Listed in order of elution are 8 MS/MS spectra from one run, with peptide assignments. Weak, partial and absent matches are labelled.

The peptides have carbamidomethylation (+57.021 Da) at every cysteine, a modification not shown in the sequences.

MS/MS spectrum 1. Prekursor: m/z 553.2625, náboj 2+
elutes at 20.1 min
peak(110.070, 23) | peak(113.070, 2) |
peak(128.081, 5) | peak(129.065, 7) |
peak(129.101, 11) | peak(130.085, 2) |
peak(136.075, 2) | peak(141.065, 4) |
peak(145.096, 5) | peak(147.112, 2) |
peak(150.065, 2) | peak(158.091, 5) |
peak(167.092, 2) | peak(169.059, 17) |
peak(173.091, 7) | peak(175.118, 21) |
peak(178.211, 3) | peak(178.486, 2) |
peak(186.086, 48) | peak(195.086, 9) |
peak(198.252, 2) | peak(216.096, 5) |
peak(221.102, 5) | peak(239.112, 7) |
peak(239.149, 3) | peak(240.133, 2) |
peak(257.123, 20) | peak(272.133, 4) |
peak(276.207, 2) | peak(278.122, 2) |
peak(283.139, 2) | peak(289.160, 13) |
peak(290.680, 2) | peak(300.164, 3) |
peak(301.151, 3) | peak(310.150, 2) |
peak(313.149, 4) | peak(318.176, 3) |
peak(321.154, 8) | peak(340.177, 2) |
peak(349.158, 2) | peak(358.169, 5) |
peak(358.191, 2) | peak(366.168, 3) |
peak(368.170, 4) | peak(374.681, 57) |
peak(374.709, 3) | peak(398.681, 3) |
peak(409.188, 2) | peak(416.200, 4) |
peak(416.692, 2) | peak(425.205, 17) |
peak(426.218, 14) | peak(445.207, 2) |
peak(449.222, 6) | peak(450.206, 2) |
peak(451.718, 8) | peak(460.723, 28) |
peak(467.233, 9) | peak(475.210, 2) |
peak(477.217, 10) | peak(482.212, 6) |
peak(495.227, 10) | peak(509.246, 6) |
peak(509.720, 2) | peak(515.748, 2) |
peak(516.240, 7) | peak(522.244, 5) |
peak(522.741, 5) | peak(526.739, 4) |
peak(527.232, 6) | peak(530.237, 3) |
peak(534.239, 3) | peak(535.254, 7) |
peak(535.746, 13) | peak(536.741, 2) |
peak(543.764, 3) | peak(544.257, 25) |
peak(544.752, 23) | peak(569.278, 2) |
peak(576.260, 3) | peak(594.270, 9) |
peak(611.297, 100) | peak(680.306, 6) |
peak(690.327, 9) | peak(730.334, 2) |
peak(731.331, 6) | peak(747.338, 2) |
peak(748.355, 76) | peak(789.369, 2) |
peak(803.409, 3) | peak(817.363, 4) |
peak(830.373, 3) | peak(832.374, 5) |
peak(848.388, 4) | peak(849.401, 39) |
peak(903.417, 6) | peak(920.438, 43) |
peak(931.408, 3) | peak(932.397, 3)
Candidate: GQATHGQHNR (high, 99%)
Labelled peaks: {"611.297": "y5", "748.355": "y6", "374.681": "y6^2+", "186.086": "b2", "920.438": "y8", "849.401": "y7", "460.723": "y8^2+", "544.257": "parent-18^2+", "544.752": "parent-17^2+", "110.070": "Imm-H", "175.118": "y1", "257.123": "b3", "425.205": "y7^2+", "169.059": "b2-17", "426.218": "y3", "289.160": "y2", "495.227": "b5", "477.217": "b5-18", "594.270": "y5-17", "467.233": "a5", "195.086": "HG internal", "451.718": "y8-18^2+", "173.091": "AT internal", "516.240": "y9-17^2+", "239.112": "b3-18", "731.331": "y6-17", "680.306": "b7", "903.417": "y8-17", "145.096": "AT-28 internal", "158.091": "a2", "358.169": "b4", "832.374": "y7-17", "416.200": "y7-18^2+", "817.363": "b8", "272.133": "y2-17", "366.168": "y6-17^2+", "931.408": "b9", "534.239": "b6-18", "301.151": "QAT internal", "789.369": "a8", "283.139": "QAT-18 internal", "409.188": "b8^2+", "515.748": "y9-18^2+", "416.692": "y7-17^2+", "310.150": "ATH internal", "167.092": "HG-28 internal"}

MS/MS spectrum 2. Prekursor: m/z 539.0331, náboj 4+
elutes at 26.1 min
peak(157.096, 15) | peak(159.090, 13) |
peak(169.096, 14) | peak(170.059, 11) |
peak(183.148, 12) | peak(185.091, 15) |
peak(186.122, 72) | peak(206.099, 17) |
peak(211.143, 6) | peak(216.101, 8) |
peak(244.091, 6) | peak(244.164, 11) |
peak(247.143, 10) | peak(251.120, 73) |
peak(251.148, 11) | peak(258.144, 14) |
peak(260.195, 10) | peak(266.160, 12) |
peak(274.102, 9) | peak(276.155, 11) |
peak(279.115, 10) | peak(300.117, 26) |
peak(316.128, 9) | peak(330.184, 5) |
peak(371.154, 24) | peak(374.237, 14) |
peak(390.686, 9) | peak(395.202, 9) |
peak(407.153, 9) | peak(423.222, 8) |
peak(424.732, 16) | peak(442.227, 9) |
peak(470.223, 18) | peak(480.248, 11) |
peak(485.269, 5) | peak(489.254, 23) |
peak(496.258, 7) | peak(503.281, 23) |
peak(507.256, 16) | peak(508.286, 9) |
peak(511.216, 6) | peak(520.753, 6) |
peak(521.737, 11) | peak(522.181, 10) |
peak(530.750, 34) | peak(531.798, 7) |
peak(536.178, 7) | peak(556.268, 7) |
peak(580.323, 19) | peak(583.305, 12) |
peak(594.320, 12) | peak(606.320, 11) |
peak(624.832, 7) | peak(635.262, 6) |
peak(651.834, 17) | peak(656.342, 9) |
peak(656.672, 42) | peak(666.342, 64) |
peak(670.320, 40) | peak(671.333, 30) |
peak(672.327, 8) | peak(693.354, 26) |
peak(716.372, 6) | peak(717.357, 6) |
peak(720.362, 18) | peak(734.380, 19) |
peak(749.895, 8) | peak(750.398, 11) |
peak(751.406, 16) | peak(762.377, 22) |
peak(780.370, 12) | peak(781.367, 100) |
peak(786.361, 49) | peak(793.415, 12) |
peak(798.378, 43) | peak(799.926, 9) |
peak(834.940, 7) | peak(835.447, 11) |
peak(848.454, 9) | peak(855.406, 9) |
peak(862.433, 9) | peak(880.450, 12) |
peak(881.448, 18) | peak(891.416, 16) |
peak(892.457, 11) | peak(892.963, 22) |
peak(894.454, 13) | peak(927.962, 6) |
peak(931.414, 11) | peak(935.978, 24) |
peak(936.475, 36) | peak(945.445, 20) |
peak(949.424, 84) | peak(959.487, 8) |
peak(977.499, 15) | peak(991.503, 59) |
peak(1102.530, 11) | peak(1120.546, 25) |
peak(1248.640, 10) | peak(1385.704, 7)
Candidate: GKPSDAVLHKEPLN(+0.98)YENIK (high, 99%)
Labelled peaks: {"781.367": "y6", "186.122": "b2", "666.342": "y5", "991.503": "y8", "656.672": "y17^3+", "936.475": "y16^2+ 13C", "300.117": "PSD internal", "693.354": "y11^2+", "1120.546": "y9", "371.154": "PSDA internal", "935.978": "y16^2+", "503.281": "y4", "892.963": "y15^2+ 13C", "470.223": "PSDAV internal", "881.448": "b16-18^2+", "169.096": "b2-17", "374.237": "y3", "894.454": "y7", "583.305": "PSDAVL internal", "750.398": "y12^2+ 13C", "892.457": "y15^2+", "1102.530": "y9-18", "835.447": "y14^2+ 13C", "1248.640": "y10", "260.195": "y2", "522.181": "N(+0.98)YEN internal", "508.286": "b10-18^2+", "407.153": "YEN internal", "274.102": "SDA internal", "395.202": "HKE internal", "749.895": "y12^2+", "496.258": "y8^2+", "556.268": "b6", "1385.704": "y11", "624.832": "y10^2+", "834.940": "y14^2+", "485.269": "y4-18"}

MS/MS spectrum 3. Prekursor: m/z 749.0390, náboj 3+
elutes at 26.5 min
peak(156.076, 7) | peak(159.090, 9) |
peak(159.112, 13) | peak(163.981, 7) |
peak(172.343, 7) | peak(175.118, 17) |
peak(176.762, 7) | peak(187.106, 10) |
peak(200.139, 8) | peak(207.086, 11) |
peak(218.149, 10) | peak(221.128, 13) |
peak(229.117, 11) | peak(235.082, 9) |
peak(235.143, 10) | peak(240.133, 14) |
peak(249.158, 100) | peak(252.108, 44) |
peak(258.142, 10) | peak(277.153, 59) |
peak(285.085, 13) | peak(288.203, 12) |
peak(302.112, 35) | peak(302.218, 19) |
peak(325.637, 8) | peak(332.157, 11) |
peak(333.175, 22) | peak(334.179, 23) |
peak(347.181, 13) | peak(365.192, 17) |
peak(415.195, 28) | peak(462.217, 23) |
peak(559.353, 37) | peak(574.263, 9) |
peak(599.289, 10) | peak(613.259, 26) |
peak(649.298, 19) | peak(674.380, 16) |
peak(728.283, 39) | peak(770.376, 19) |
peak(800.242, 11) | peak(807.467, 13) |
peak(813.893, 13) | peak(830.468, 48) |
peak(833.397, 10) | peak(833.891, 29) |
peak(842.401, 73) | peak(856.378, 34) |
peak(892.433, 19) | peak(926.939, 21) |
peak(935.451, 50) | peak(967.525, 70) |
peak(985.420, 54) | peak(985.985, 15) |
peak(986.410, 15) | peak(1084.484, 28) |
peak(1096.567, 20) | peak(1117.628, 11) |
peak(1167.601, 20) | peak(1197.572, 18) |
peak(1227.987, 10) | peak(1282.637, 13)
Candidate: IYVSVGSGSNNAEHGVDK(+28.03)EVR (medium, 80%) or IYVSVGSGSNNAEHGVDKEVR(+28.03) (very low, 5%)
Labelled peaks, assuming the first: {"249.158": "a2", "842.401": "y16^2+", "967.525": "y8", "277.153": "b2", "935.451": "y18^2+", "830.468": "y7", "559.353": "y4", "833.891": "y16-17^2+", "926.939": "y18-17^2+", "1096.567": "y9", "1167.601": "y10", "770.376": "y14^2+", "175.118": "y1", "674.380": "y5", "159.112": "VS-28 internal", "813.893": "y15^2+", "229.117": "EV internal", "833.397": "y16-18^2+", "187.106": "VS internal"}

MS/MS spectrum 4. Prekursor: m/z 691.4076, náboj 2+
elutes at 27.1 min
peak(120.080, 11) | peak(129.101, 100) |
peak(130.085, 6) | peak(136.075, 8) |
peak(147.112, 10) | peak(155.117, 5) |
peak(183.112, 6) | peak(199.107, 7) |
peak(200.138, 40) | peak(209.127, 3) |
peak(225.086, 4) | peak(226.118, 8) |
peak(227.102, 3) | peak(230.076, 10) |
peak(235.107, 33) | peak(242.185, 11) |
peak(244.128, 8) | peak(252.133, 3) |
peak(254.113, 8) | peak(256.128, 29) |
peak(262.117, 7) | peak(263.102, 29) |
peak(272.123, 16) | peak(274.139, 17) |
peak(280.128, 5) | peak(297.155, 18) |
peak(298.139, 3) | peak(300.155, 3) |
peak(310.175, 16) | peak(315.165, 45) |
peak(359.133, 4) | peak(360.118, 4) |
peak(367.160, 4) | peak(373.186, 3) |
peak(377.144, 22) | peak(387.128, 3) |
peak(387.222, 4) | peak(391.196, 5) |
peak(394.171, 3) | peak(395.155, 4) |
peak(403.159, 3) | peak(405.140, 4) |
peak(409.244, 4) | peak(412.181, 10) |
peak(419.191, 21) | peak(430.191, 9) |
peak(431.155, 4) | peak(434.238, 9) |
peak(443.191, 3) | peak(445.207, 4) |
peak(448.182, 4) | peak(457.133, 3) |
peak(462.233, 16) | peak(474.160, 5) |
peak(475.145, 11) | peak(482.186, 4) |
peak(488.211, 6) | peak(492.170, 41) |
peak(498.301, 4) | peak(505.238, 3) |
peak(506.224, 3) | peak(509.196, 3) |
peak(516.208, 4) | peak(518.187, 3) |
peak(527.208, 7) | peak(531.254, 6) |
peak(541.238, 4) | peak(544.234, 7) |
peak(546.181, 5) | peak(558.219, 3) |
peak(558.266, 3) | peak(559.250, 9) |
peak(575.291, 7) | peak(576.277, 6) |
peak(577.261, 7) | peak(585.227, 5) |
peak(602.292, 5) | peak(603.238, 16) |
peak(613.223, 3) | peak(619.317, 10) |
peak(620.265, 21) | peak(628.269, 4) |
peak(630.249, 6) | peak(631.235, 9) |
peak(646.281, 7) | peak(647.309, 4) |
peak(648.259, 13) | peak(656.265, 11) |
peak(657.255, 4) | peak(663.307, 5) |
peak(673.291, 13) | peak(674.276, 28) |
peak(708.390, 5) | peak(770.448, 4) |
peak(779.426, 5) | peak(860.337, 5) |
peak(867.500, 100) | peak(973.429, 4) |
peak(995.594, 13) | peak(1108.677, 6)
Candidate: SSVLKPGQIISPR (low, 40%)
Labelled peaks: {"867.500": "y8", "256.128": "b3-18", "274.139": "b3", "995.594": "y9", "1108.677": "y10", "387.222": "b4", "770.448": "y7", "498.301": "y9^2+"}

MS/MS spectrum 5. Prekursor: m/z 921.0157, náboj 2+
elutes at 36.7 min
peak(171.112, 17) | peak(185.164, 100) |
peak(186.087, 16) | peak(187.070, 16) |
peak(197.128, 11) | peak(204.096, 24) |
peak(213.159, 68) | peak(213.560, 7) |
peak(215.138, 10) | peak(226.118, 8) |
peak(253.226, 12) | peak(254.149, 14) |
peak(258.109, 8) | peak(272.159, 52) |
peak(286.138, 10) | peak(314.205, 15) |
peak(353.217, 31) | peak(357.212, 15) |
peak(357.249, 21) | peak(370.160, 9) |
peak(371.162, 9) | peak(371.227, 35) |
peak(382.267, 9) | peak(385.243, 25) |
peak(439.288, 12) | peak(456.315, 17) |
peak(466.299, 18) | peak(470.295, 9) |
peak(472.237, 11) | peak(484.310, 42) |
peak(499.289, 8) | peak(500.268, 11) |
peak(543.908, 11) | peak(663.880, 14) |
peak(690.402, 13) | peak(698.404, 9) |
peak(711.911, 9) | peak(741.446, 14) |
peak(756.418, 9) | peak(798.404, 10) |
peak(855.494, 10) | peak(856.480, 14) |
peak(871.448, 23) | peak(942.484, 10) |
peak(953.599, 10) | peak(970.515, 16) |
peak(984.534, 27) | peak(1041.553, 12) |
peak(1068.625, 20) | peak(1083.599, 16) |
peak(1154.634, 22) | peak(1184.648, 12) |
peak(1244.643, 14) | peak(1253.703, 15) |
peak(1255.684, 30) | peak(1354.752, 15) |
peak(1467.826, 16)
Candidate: VLTGLIN(+0.98)KIDKEAAVANA (fairly high, 85%)
Labelled peaks: {"185.164": "a2", "213.159": "b2", "272.159": "LTG internal", "484.310": "b5", "371.227": "b4", "353.217": "b4-18", "385.243": "LTGL internal", "204.096": "y2", "1068.625": "b10", "466.299": "b5-18", "171.112": "GL internal", "456.315": "a5", "186.087": "y2-18", "1467.826": "b14", "187.070": "y2-17", "357.212": "IN(+0.98)K internal", "314.205": "b3", "254.149": "LTG-18 internal", "1244.643": "y12", "472.237": "N(+0.98)KID internal", "197.128": "LT-18 internal", "953.599": "b9", "215.138": "LT internal", "470.295": "LIN(+0.98)K internal", "258.109": "y3-17"}

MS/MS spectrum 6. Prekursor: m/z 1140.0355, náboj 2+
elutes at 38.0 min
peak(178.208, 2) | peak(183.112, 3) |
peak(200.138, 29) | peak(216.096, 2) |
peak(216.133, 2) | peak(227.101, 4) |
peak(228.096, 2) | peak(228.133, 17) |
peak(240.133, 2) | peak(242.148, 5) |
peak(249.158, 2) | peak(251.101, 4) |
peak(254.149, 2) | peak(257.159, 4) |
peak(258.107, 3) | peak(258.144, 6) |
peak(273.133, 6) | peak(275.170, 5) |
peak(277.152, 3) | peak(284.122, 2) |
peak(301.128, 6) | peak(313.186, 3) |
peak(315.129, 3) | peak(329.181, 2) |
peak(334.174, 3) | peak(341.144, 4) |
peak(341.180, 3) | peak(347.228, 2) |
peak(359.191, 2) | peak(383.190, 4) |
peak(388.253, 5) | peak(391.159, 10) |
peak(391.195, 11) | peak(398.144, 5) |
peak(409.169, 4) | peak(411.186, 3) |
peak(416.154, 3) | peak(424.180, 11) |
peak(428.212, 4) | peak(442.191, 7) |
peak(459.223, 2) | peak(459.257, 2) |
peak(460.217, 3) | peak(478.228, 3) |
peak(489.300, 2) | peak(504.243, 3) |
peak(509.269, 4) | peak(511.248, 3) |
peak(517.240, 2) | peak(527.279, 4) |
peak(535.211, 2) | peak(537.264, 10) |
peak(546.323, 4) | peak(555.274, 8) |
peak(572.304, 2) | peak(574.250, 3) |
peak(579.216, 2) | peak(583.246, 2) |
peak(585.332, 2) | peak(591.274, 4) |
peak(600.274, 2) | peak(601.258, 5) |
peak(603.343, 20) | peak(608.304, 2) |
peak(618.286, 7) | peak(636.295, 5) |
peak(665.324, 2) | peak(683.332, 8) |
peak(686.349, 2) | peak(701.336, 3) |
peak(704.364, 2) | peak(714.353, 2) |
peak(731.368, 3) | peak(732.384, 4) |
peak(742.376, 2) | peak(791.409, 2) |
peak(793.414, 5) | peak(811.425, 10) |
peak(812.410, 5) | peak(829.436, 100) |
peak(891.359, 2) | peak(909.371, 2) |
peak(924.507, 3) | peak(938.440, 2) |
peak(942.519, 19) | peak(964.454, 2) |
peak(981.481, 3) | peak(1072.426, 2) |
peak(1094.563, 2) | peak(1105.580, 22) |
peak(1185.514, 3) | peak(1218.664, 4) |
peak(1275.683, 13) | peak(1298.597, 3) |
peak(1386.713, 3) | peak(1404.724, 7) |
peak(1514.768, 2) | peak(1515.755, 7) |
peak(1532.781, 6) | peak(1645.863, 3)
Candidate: HYDYSKDYIIW(+3.99)SVEESLK (very low, 35%)
Labelled peaks: {"301.128": "b2", "273.133": "a2", "398.144": "b3-18", "416.154": "b3", "1185.514": "b9", "981.481": "y8", "1298.597": "b10", "347.228": "y3", "791.409": "y7", "1072.426": "b8", "964.454": "y8-17", "1094.563": "y9", "909.371": "b7", "579.216": "b4", "891.359": "b7-18"}

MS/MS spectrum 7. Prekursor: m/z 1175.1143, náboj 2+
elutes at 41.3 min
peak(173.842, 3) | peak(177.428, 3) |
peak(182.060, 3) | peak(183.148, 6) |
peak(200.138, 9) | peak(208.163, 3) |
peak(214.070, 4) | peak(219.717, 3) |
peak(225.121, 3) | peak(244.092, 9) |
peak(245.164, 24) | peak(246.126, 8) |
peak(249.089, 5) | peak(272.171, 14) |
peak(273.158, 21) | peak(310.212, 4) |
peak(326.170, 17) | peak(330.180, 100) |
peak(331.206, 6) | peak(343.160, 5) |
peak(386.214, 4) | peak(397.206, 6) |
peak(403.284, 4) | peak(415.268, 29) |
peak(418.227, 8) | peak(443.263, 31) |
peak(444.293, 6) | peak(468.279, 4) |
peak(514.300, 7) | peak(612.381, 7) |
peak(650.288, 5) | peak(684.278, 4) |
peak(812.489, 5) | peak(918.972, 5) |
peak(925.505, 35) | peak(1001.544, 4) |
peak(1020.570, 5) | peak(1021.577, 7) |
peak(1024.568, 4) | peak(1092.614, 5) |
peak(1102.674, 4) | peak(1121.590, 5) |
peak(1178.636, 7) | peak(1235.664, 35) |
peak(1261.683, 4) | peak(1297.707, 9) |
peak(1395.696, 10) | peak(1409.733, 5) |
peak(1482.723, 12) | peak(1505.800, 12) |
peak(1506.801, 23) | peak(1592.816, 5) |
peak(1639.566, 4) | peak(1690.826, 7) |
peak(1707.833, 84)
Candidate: (+26.02)-VFGIAKPQSCPNVPSEILNPR (fairly high, 90%)
Labelled peaks: {"330.180": "b3", "1707.833": "y15", "1235.664": "y11", "925.505": "y8", "443.263": "b4", "415.268": "a4", "245.164": "a2", "273.158": "b2", "272.171": "y2", "1482.723": "y13", "1395.696": "y12", "200.138": "AK internal", "612.381": "y5", "514.300": "b5", "1690.826": "y15-17", "1121.590": "y10-17", "1024.568": "y9", "684.278": "PQSCPN internal", "386.214": "y3"}

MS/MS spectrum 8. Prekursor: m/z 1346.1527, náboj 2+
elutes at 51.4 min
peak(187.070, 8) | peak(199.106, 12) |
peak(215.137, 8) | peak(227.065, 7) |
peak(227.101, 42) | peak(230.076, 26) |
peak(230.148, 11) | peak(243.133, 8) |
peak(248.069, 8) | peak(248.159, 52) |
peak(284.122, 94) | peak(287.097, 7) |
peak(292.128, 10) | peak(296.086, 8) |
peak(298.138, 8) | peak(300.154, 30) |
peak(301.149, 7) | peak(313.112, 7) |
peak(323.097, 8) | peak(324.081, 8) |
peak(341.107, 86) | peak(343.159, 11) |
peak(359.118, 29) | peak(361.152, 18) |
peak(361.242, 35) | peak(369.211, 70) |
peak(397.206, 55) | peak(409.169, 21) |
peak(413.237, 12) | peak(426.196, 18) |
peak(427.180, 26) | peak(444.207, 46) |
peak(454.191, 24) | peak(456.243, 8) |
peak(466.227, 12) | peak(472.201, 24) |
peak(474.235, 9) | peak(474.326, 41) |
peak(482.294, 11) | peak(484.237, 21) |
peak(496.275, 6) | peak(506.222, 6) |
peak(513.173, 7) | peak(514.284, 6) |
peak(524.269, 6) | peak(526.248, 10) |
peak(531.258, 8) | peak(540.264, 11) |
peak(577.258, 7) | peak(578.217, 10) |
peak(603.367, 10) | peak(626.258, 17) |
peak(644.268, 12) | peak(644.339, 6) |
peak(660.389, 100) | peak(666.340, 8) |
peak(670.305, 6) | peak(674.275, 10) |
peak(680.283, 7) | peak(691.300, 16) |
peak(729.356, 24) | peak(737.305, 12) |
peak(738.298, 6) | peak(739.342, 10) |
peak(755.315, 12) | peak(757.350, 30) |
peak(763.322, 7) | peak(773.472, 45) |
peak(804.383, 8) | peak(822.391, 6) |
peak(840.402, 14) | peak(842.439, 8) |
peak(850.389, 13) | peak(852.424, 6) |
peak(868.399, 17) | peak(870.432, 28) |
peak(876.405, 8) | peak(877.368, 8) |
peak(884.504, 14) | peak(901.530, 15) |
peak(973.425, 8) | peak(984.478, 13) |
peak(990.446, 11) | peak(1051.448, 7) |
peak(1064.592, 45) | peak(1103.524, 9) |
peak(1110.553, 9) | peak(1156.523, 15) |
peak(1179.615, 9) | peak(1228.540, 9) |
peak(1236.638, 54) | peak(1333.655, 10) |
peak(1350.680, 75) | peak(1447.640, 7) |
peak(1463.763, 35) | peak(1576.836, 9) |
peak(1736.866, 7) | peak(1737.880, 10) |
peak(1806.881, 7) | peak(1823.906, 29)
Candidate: EN(+0.98)NLPEGISCLINGDYQIGELLTK (medium, 65%) or ENN(+0.98)LPEGISCLINGDYQIGELLTK (very low, 35%)
Labelled peaks, assuming the first: {"660.389": "y6", "284.122": "PEG internal", "341.107": "b3-18", "1350.680": "y12", "397.206": "LPEG internal", "1236.638": "y11", "248.159": "y2", "444.207": "a4", "1064.592": "y9", "773.472": "y7", "227.101": "PE internal", "474.326": "y4", "1463.763": "y13", "361.242": "y3", "300.154": "EGI internal", "359.118": "b3", "1823.906": "y16", "230.076": "N(+0.98)N internal", "454.191": "b4-18", "472.201": "b4", "484.237": "PEGIS internal", "361.152": "ISC internal", "868.399": "b8", "901.530": "y8", "840.402": "a8", "884.504": "y8-17", "850.389": "b8-18", "755.315": "b7", "199.106": "PE-28 internal", "413.237": "IGEL internal", "644.268": "PEGISC internal", "737.305": "b7-18", "343.159": "N(+0.98)NL internal", "230.148": "y2-18", "1737.880": "y15 13C", "292.128": "YQ internal", "1333.655": "y12-17", "603.367": "y5", "474.235": "ISCL internal", "1179.615": "y10", "1110.553": "y20^2+", "1576.836": "y14", "1228.540": "b11", "187.070": "EG internal", "243.133": "EL internal", "215.137": "LT internal", "248.069": "SC internal", "227.065": "b2-18", "1736.866": "y15", "680.283": "b6-18", "287.097": "NGD internal", "1806.881": "y16-17"}

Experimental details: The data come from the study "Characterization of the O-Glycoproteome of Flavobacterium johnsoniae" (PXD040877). Origin (species): Flavobacterium johnsoniae UW101. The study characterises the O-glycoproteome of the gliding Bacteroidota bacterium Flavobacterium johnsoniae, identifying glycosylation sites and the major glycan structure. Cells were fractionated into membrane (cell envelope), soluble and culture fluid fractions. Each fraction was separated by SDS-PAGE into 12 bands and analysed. For digestion, trypsin was used. MS instrument: Orbitrap Fusion Lumos.